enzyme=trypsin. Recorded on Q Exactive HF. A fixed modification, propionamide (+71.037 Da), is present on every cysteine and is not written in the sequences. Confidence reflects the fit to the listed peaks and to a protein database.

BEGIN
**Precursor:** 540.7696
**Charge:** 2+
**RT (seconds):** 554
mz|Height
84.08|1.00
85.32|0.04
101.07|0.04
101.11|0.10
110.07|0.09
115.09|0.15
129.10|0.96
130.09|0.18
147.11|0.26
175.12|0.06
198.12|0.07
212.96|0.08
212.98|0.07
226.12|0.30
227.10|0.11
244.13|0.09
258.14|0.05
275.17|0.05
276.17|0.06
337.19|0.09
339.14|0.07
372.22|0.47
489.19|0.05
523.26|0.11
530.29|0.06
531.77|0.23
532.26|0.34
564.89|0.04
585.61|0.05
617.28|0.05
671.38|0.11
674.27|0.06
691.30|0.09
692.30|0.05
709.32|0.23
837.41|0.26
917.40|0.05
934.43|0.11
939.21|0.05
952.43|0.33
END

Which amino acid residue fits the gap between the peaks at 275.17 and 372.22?
The spacing comes out at 97.05. That corresponds to proline (P), residue mass 97.05.

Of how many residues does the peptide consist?
Number of residues: 10.

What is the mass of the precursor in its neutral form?
Take the m/z, subtract 1.00728, multiply what remains by 2, and you get 1079.525 Da.

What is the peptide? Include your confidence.
KDGSYGTPQK - 99%

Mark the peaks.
[(84.08, "imm K-NH3"), (129.10, "y1-H2O"), (372.22, "y3"), (532.26, "precursor-NH3^2+"), (952.43, "y9"), (226.12, "b2-H2O"), (147.11, "y1"), (837.41, "y8"), (531.77, "precursor-H2O^2+"), (709.32, "b7"), (130.09, "y1-NH3"), (934.43, "b9"), (227.10, "b2-NH3"), (101.11, "a1"), (691.30, "b7-H2O"), (244.13, "b2"), (530.29, "y5"), (275.17, "y2"), (917.40, "b9-NH3"), (258.14, "y2-NH3"), (101.07, "imm Q")]